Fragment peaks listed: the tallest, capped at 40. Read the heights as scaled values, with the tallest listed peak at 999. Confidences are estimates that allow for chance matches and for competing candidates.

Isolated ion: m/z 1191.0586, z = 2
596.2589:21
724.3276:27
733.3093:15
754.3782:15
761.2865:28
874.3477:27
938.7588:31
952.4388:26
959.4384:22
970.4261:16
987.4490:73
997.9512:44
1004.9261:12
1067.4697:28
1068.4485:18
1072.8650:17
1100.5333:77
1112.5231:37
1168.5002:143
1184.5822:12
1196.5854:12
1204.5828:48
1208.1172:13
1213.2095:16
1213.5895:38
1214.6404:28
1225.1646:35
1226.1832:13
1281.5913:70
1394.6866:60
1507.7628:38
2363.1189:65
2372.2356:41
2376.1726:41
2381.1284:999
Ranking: {"IC[+57.0215]DENELLLITDEVQC[+57.0215]GFGR": "90%"}
PTMs: carbamidomethylation on C2 and carbamidomethylation on C16 | Elemental formula: C100H161N27O36S2 | Monoisotopic mass: 2380.1039 Da | Matched intensity: 77% | Bonds covered: 9 of 19 | Protein: Ornithine aminotransferase (P43SY_011641, A0AAD5LZ88) | Protein positions: 7-26 | Measured neutral mass: 2380.103 Da | Order not fixed by the main ion series: I1-E6, E13-V14, C16-R20
Fragment annotation: y5 (596.26) | y6 (724.33) | y8 (952.44) | y9 (1067.47) | y10 (1168.50) | y11 (1281.59) | y12 (1394.69) | y13 (1507.76) | y13^2+ (754.38) | b6 (761.29) | b7 (874.35) | b8 (987.45) | b9 (1100.53) | b10 (1213.59) | b8-NH3 (970.43) | b10-NH3 (1196.59) | p (2381.13)

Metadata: Material from Pythium sp. PV So7 was analysed. Cell-free culture filtrate from Sabouraud dextrose broth cultures (7 days), concentrated, separated by SDS-PAGE, gel lanes cut and in-gel trypsin digested; nano-LC C18 (45 min gradient), micrOTOF-Q II data-dependent MS/MS; Mascot search against the Pi-S genome. Recorded for this sample: strain: Pi-S; material: cell-free culture filtrate; medium: Sabouraud dextrose broth; time: 7 days; treatment: 37 °C (body temperature). The digest was prepared with trypsin. MS instrument: Bruker Daltonics micrOTOF series.